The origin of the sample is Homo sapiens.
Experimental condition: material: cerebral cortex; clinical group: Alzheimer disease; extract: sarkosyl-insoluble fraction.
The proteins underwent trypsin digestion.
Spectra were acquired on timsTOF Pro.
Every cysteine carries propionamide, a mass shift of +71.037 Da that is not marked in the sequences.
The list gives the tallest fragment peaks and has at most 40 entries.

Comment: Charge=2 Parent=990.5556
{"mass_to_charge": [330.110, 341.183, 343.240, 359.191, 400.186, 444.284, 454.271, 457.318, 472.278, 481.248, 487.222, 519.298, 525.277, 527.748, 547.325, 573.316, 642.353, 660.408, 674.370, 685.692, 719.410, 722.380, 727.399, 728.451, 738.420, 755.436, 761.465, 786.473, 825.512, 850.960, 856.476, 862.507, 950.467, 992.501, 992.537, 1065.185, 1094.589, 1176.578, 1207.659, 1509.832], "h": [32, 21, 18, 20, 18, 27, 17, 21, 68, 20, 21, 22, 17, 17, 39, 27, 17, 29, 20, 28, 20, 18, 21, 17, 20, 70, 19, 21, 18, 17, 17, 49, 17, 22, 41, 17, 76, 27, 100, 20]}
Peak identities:
y(5)	547.325
y(6)	660.408
y(7)	761.465
y(8)	862.507
y(10)	1094.589
y(11)	1207.659
b(4)	359.191
b(5)	472.278
b(6)	573.316
b(7)	674.370
b(4)-H2O	341.183
b(5)-H2O	454.271
b(8)-H2O	755.436
a(5)	444.284
Plausible peptides:
1) TSLGITTVLTMTTLSTIAR (99%)
Cleavages seen: 10 of 18 | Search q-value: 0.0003 | Observed mass: 1979.097 Da | Stretches of unproven order: T1-G4, T10-M11, S15-R19